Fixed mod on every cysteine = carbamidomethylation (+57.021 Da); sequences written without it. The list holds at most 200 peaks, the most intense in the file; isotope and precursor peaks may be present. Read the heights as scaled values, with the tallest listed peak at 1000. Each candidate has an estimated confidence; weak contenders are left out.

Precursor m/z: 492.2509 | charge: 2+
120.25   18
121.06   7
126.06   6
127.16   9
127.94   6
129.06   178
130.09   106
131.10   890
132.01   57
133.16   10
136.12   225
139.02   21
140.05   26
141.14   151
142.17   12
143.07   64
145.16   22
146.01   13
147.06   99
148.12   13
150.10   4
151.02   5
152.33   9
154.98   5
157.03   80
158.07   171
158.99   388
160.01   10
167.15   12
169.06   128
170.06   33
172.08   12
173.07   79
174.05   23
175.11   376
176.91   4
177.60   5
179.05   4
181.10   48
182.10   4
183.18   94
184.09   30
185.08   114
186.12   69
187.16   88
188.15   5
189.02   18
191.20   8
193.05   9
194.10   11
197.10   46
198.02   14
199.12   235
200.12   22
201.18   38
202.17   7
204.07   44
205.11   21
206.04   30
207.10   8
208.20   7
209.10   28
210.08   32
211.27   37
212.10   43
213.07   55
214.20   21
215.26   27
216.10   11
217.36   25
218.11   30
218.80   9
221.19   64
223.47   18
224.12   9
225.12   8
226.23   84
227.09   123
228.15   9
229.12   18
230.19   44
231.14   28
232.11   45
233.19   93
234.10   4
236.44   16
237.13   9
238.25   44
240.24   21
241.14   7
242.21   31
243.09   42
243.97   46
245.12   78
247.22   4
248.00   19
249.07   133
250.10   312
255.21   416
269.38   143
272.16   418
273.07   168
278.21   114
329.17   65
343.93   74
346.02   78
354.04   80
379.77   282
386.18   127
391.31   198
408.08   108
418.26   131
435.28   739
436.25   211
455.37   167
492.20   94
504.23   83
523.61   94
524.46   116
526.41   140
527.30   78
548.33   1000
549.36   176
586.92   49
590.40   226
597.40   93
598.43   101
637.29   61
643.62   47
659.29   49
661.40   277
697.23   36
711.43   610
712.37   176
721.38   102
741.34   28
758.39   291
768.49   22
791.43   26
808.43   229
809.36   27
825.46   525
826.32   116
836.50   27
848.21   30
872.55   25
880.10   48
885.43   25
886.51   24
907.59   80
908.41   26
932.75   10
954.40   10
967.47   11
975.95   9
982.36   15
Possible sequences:
* SANYLYPR: very high
PTMs: none | Chemical formula: C45H66N12O13 | Theoretical neutral mass: 982.4872 Da | Explained intensity: 43% | Bonds covered: 6 of 7 | From protein: 2-keto-4-pentenoate hydratase (MSMEG_5940, A0R4S8) | Residues: 97-104 | Stretches of unproven order: S1-A2
Peak assignments: 175.11: y1, 272.16: y2, 435.28: y3, 548.33: y4, 711.43: y5, 825.46: y6, 158.99: b2, 808.43: y6-NH3, 141.14: b2-H2O, 791.43: b7-H2O, 131.10: a2, 245.12: a3, 255.21: b3-H2O or y2-NH3, 418.26: y3-NH3 or b4-H2O, 136.12: Y immonium, 826.32: y6 iso1

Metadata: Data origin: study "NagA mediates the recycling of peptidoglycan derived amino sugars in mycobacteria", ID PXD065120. Sample: Mycolicibacterium smegmatis. Digestion of the proteins employed trypsin. The peptides were measured on Orbitrap Fusion. Fragment masses are of low resolution, good to about 0.5 m/z.